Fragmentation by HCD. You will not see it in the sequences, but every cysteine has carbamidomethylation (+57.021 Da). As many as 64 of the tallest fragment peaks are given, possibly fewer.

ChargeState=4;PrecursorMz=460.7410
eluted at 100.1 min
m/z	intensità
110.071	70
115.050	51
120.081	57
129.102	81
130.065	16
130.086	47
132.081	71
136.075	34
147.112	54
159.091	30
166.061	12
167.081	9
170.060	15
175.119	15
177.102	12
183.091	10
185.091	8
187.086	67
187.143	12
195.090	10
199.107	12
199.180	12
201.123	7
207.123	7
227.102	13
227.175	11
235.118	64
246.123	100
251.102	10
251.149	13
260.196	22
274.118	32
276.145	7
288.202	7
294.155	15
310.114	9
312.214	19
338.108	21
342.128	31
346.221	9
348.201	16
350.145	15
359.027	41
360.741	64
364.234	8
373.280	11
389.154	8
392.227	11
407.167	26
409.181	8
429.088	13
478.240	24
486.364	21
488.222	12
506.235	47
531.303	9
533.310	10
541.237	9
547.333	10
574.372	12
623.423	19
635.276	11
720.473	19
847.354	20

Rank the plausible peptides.
1. SWPDHGVPEDPHLLLK (prob. 99%)

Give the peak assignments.
147.11 -> y1 | 260.20 -> y2 | 373.28 -> y3 | 187.14 -> y3(2+) | 486.36 -> y4 | 623.42 -> y5 | 312.21 -> y5(2+) | 720.47 -> y6 | 360.74 -> y6(2+) | 531.30 -> y9(2+) | 274.12 -> b2 | 129.10 -> y1-H2O | 130.09 -> y1-NH3 | 246.12 -> a2 | 294.16 -> HGV internal | 310.11 -> DHG internal | 342.13 -> PED internal | 348.20 -> PHL internal | 350.15 -> PDH internal | 364.23 -> HLL internal | 407.17 -> PDHG internal | 409.18 -> DHGV internal | 506.24 -> PDHGV internal | 574.37 -> PHLLL internal | 110.07 -> immonium H | 159.09 -> immonium W

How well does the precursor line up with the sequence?
The expected m/z is 460.7402, making the error +1.8 ppm.